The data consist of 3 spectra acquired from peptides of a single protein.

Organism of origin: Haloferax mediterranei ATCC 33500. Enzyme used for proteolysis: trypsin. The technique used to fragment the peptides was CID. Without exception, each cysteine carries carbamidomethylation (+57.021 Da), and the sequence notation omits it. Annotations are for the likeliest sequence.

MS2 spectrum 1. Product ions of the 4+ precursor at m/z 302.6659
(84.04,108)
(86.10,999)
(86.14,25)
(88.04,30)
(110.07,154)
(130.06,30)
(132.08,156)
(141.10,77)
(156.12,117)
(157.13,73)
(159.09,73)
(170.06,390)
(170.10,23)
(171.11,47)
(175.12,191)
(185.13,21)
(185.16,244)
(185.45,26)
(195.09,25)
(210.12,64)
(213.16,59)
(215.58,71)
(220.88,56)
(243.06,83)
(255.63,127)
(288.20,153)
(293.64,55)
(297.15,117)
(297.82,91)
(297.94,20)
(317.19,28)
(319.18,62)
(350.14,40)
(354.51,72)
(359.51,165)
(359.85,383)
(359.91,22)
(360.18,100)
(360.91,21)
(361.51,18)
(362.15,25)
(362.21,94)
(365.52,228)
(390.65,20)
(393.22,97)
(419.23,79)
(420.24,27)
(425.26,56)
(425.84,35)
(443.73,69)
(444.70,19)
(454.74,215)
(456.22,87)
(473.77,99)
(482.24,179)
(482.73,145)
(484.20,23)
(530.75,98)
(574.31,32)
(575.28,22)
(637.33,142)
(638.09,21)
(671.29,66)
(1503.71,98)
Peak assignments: 86.10: imm(L/I), 365.52: y8(3+), 454.74: y7(2+), 175.12: y1, 110.07: imm(H), 288.20: y2, 637.33: y5, 159.09: imm(W), 319.18: y5(2+), 425.26: y3, 88.04: imm(D)
Call: LWDRPDHIR
Estimated probability: 90%

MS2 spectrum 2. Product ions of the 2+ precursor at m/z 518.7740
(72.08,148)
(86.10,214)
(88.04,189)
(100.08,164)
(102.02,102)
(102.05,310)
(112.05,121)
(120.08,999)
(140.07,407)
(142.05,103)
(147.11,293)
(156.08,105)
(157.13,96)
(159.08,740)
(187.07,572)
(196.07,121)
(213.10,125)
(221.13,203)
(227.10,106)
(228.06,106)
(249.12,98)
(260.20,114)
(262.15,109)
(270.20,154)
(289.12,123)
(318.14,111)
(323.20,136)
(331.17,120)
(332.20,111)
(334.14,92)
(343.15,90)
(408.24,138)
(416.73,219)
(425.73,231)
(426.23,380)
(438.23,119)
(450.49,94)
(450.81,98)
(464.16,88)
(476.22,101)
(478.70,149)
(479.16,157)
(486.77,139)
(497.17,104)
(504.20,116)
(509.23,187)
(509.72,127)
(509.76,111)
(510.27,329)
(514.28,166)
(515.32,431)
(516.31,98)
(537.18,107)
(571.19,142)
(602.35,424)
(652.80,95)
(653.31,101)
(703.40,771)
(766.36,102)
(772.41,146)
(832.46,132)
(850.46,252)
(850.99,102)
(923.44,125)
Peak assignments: 120.08: imm(F), 703.40: y7, 159.08: a2, 187.07: b2, 515.32: y5, 602.35: y6, 102.05: imm(E), 147.11: y1, 850.46: y8, 425.73: y8(2+), 416.73: y8-H2O(2+), 86.10: imm(L/I), 221.13: internal FT-CO, 832.46: y8-H2O, 504.20: b5-H2O, 260.20: y2, 509.76: prec-H2O(2+), 249.12: internal FT, 334.14: b3
Call: GEFTSPASLK
Estimated probability: 99%

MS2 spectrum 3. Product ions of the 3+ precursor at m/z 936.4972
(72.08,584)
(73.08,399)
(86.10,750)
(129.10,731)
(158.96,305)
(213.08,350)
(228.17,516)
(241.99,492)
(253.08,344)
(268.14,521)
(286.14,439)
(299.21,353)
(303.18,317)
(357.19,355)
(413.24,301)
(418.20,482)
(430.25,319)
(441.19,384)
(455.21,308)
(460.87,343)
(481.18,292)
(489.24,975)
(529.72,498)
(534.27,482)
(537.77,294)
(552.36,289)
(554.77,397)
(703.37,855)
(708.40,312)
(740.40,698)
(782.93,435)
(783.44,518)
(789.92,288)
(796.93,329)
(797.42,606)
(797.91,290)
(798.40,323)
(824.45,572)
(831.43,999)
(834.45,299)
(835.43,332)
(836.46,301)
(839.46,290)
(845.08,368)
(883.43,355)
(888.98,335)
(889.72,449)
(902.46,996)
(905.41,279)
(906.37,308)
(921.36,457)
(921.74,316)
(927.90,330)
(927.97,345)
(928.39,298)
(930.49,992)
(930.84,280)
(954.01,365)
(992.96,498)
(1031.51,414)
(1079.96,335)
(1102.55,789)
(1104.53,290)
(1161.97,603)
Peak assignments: 831.43: y7, 902.46: y8, 930.49: prec-H2O(3+), 489.24: y4, 703.37: y6, 1102.55: y10, 86.10: imm(L/I), 740.40: b14(2+), 72.08: imm(V), 228.17: b2, 418.20: y3, 1031.51: y9, 888.98: b17(2+), 835.43: y15(2+), 796.93: b15(2+), 303.18: y2, 552.36: b5, 930.84: prec-NH3(3+)
Call: VKPNLVLSEASPDELIAEAQTLADQR
Estimated probability: 99%

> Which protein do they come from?
Type I phosphodiesterase/nucleotide pyrophosphatase (HFX_1586, I3R4Y2).

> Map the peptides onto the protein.
GEFTSPASLK (132-141), VKPNLVLSEASPDELIAEAQTLADQR (153-178), LWDRPDHIR (208-216).

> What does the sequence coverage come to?
Together they cover 45 out of 517 residues (9%).